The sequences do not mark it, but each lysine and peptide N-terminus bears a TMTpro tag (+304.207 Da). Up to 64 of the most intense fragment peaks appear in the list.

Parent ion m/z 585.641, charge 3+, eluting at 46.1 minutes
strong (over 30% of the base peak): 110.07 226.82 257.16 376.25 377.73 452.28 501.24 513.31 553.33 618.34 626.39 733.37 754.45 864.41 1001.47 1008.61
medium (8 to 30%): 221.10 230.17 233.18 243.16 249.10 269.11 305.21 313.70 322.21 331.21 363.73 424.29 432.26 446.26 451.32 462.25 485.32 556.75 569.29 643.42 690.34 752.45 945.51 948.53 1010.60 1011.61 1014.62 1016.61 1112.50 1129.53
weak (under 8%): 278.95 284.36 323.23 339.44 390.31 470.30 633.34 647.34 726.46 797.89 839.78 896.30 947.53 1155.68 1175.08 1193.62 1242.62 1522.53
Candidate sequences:
1) AHLQHMDGVMVGR [confident]
Formula: C68[13C]7H124N22[15N]2O20S2 | Theoretical neutral mass: 1753.9041 Da | Bond coverage: 9 of 12
Peak assignments: y3 = 331.21 | y4 = 462.25 | y6 = 618.34 | y7 = 733.37 | y8 = 864.41 | y9 = 1001.47 | y9++ = 501.24 | y10 = 1129.53 | y11 = 1242.62 | y12++ = 690.34 | b1 = 376.25 | b2 = 513.31 | b2++ = 257.16 | b3 = 626.39 | b3++ = 313.70 | b4 = 754.45 | b4++ = 377.73 | b5++ = 446.26 | b7++ = 569.29 | b9++ = 647.34 | y10-NH3 = 1112.50 | y10-NH3++ = 556.75 | a2 = 485.32 | a4 = 726.46 | internal-HM = 269.11 | imm(H) = 110.07 | tag ion = 305.21

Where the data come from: Digested with trypsin. Recorded on Orbitrap Fusion Lumos.